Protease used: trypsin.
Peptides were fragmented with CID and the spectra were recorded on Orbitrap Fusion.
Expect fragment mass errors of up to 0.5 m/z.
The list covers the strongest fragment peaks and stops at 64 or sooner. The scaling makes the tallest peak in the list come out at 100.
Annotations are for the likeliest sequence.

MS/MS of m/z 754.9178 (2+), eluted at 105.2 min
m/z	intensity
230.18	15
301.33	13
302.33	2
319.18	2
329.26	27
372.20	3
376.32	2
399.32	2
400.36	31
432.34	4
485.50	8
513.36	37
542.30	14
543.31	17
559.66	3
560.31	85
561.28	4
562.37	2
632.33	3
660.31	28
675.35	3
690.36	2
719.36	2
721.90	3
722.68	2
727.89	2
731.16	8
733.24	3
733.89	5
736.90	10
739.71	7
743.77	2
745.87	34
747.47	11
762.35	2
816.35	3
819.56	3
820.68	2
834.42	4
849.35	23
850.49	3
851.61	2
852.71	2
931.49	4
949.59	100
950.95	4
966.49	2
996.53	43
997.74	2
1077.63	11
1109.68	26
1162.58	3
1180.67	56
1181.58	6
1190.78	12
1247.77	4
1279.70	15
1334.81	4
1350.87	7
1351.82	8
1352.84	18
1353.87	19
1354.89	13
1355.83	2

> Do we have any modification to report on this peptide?
Yes. Reportable: a TMT 6/10/11-plex tag on the N-terminus.

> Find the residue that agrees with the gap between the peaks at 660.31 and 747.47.
A residue mass of 87.03, that of serine (S), matches the observed gap of 87.16.

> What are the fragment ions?
301.33 is a1, 319.18 is y3, 329.26 is b1, 400.36 is b2, 432.34 is y4, 485.50 is a3, 513.36 is b3, 542.30 is y5-H2O, 543.31 is y5-NH3, 560.31 is y5, 561.28 is y5 M+1, 660.31 is b4, 675.35 is y6, 745.87 is precursor-H2O 2+, 747.47 is b5, 762.35 is y7, 834.42 is b6, 849.35 is y8, 850.49 is y8 M+1, 931.49 is b7-H2O, 949.59 is b7, 996.53 is y9, 1077.63 is b8, 1109.68 is y10, 1180.67 is y11, 1181.58 is y11 M+1, 1190.78 is b9, 1247.77 is b10, 1334.81 is b11

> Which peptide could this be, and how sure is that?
{"[+229.1629]-VALFSSDQLGSR": 0.99}

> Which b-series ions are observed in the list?
b1, b2, b3, b4, b5, b6, b7, b8, b9, b10 and b11.

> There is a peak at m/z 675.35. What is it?
Assignment for m/z 675.35: y6, i.e. the last 6 residues (DQLGSR), charge 1+.

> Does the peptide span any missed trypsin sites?
None were missed.